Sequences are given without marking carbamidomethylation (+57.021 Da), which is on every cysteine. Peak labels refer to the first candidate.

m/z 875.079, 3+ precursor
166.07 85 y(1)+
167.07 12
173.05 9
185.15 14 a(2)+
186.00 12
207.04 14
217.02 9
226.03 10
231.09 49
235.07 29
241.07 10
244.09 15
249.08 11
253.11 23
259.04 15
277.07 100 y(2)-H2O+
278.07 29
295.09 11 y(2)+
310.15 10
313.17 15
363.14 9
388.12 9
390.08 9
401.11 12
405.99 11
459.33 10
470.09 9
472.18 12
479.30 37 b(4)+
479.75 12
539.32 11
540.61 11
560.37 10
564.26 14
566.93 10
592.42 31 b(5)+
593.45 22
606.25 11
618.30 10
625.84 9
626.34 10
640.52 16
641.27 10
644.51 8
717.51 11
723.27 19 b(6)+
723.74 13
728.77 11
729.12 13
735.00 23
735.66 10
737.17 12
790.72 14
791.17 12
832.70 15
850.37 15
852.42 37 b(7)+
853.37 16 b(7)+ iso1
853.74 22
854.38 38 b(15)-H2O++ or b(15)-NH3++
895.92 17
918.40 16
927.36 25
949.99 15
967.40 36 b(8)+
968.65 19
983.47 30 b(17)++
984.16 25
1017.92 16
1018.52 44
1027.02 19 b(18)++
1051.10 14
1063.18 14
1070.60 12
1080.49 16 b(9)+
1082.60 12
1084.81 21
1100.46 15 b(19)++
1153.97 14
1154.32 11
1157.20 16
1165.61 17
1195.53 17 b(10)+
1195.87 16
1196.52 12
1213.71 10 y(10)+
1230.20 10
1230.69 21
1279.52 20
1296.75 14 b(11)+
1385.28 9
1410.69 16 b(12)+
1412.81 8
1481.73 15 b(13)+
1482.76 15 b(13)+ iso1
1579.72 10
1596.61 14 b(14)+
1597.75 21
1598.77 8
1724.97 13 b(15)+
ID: VIEHIMEDLDTNADKQLSFEEF [secure]
Modified residues: none
Chemical formula: C115H175N27O41S
Calculated mass: 2622.2159 Da
Bond coverage: 17 of 21
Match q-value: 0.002
Measured neutral mass: 2622.215 Da
Cleavage: one end was not made by the enzyme
Stretches of unproven order: V1-H4, Q16-L17

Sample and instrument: The protein sample was treated with trypsin for digestion. Recorded on Orbitrap Fusion. Fragment m/z values are accurate only to about 0.5.